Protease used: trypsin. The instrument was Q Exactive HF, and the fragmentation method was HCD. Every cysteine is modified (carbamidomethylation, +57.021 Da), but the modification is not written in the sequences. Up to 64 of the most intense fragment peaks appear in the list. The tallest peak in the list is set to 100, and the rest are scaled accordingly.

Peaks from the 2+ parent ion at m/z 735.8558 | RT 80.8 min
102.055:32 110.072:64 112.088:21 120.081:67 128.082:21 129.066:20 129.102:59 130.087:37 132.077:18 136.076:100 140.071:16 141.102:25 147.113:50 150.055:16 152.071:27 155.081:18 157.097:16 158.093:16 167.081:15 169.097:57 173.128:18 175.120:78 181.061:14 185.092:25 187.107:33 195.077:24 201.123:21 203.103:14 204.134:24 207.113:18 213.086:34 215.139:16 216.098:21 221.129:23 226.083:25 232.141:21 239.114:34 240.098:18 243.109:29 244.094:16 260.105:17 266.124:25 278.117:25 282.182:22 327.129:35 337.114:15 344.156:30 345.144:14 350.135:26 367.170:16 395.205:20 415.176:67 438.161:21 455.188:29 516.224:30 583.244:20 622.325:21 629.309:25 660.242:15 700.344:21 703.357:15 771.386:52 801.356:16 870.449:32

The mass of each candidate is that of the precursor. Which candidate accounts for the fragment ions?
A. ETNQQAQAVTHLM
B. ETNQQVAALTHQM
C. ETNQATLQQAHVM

ETNQQVAALTHQM, labeled B.

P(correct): 0.99
Assignments: 102.055: a1, 110.072: immonium H, 203.103: a2, 213.086: b2-H2O, 260.105: y2-H2O, 278.117: y2, 327.129: b3-H2O, 344.156: TNQ internal, 345.144: b3, 367.170: THQ internal, 415.176: y3, 455.188: b4-H2O, 516.224: y4, 583.244: b5-H2O, 629.309: y5, 700.344: y6, 771.386: y7, 870.449: y8